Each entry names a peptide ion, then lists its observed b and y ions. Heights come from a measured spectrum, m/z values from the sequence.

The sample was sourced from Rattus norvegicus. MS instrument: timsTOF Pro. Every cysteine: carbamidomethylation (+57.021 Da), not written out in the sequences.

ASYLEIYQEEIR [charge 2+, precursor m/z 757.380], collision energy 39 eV
(322.140,66) b3
(417.246,48) y3
(435.224,58) b4
(546.288,53) y4
(564.266,20) b5
(674.347,63) y5
(677.350,24) b6
(837.410,100) y6
(950.494,77) y7
(1079.537,38) y8
(1097.515,39) b9
(1192.621,30) y9
(1339.642,18) b11

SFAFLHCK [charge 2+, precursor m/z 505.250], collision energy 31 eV
(235.108,37) b2
(306.145,59) b3
(307.143,31) y2
(444.202,58) y3
(453.213,53) b4
(557.286,41) y4
(566.297,11) b5
(703.356,26) b6
(704.355,95) y5
(775.392,100) y6
(922.460,31) y7

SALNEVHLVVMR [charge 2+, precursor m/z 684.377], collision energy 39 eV
(272.160,100) b3
(306.159,58) y2
(386.203,35) b4
(405.228,38) y3
(504.296,43) y4
(515.246,99) b5
(614.314,19) b6
(617.380,16) y5
(751.373,46) b7
(754.439,56) y6
(853.508,44) y7
(864.457,32) b8
(963.526,14) b9
(982.550,8) y8
(1062.594,37) b10
(1096.593,39) y9
(1209.677,45) y10

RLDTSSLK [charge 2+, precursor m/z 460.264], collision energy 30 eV
(347.229,44) y3
(385.219,61) b3
(434.261,16) y4
(486.267,38) b4
(535.309,45) y5
(573.299,23) b5
(650.336,27) y6
(660.331,94) b6
(763.420,24) y7
(773.415,100) b7